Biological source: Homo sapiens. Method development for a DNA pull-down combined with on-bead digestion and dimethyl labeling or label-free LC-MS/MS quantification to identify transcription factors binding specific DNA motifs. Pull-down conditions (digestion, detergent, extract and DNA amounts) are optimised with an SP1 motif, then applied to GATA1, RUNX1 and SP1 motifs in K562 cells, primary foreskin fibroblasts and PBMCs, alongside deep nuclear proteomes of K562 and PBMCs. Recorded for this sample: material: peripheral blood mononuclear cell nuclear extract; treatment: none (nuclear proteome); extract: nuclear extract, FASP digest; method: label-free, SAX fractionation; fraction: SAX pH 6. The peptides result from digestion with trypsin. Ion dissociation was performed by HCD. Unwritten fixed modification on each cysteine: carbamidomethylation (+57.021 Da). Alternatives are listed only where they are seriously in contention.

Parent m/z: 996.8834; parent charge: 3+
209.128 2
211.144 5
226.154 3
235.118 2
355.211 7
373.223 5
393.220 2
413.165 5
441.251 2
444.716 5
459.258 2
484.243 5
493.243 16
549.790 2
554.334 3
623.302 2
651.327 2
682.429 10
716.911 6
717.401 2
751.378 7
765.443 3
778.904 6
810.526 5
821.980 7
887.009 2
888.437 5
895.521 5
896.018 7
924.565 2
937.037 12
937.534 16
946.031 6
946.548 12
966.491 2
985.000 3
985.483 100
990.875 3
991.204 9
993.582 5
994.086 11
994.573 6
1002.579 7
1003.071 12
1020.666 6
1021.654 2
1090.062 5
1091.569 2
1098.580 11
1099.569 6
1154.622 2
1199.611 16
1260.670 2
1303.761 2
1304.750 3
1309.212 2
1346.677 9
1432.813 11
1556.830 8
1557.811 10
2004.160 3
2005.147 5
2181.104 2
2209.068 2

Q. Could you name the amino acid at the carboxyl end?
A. Residue: arginine (R).

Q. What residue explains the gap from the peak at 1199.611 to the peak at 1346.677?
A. The peaks are 147.066 apart, matching phenylalanine (F) with residue mass 147.068.

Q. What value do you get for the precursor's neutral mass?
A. First m/z − 1.00728, then × 3: 2987.628 Da.

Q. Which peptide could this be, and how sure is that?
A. KPFPLVKPLPGEEPLFTIPHTQEAFR - firm, 99%

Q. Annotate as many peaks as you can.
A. 209.128 b2-NH3, 211.144 internal PL, 226.154 b2, 235.118 internal PH, 355.211 b3-H2O, 373.223 b3, 393.220 y3, 413.165 internal PGEE, 444.716 y7²⁺, 459.258 internal PLFT, 484.243 y8-H2O²⁺, 493.243 y8²⁺, 549.790 y9²⁺, 554.334 internal PFPLV, 623.302 internal PLPGEE, 682.429 b6, 716.911 b13²⁺, 751.378 y6, 765.443 b14²⁺, 778.904 y13²⁺, 810.526 b7, 821.980 b15²⁺, 887.009 b16-NH3²⁺, 888.437 y7, 895.521 b16²⁺, 896.018 b16²⁺+i, 937.037 b17-H2O²⁺, 937.534 b17-NH3²⁺, 946.031 b17²⁺, 985.000 y17²⁺, 985.483 y8, 990.875 parent-H2O³⁺, 991.204 parent-NH3³⁺, 993.582 b18-H2O²⁺, 994.086 b18-NH3²⁺, 1002.579 b18²⁺, 1020.666 b9, 1090.062 y19²⁺, 1098.580 y9, 1199.611 y10, 1303.761 b12, 1346.677 y11, 1432.813 b13, 1556.830 y13, 2004.160 b18, 2005.147 b18+i

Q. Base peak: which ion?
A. m/z 985.483: y8, the last 8 residues (PHTQEAFR), charge 1+.

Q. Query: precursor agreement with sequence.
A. Theoretical m/z 996.8830; mass error +0.4 ppm.

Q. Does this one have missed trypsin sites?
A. No missed sites.